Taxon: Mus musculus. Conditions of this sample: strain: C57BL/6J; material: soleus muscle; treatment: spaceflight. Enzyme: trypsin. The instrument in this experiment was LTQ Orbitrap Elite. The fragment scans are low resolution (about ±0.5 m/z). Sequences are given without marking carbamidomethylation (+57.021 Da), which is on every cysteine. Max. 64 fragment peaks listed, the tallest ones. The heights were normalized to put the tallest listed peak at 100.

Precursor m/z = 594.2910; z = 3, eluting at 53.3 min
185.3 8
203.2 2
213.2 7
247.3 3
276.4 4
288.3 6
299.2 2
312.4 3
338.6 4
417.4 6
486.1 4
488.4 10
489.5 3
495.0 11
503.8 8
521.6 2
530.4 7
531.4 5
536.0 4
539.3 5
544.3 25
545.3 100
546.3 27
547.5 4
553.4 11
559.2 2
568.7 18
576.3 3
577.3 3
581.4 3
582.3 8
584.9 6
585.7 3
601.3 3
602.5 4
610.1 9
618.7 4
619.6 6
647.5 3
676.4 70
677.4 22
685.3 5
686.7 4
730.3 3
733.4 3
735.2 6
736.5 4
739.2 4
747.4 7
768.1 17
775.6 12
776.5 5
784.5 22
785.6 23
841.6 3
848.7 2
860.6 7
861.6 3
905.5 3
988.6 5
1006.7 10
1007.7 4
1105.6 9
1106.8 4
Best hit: VFDKES[Formyl]NGTVMGAELR
Confidence in the match: leaning, 75%
Alternatives: VFDKESNGT[Formyl]VMGAELR (doubtful, 5%); something else (doubtful, 20%)
The peaks do not settle the modification site.
Labelled peaks, assuming the first:
| m/z | ion |
|---|---|
| 545.3 | y5 |
| 676.4 | y6 |
| 546.3 | y5 isotope |
| 544.3 | b10-H2O 2+ |
| 677.4 | y6 isotope |
| 768.1 | y14 2+ |
| 775.6 | y7 |
| 553.4 | b10 2+ |
| 495.0 | b9-H2O 2+ |
| 488.4 | y4 |
| 1006.7 | b9 |
| 1105.6 | b10 |
| 610.1 | b11-H2O 2+ |
| 503.8 | b9 2+ |
| 747.4 | b14 2+ |
| 288.3 | y2 |
| 417.4 | y3 |
| 776.5 | y7 isotope |
| 1106.8 | b10 isotope |
| 1007.7 | b9 isotope |
| 247.3 | b2 |
| 647.5 | b12 2+ |
| 841.6 | y15 2+ |
| 905.5 | b8 |
| 489.5 | y4 isotope |
| 848.7 | b7 |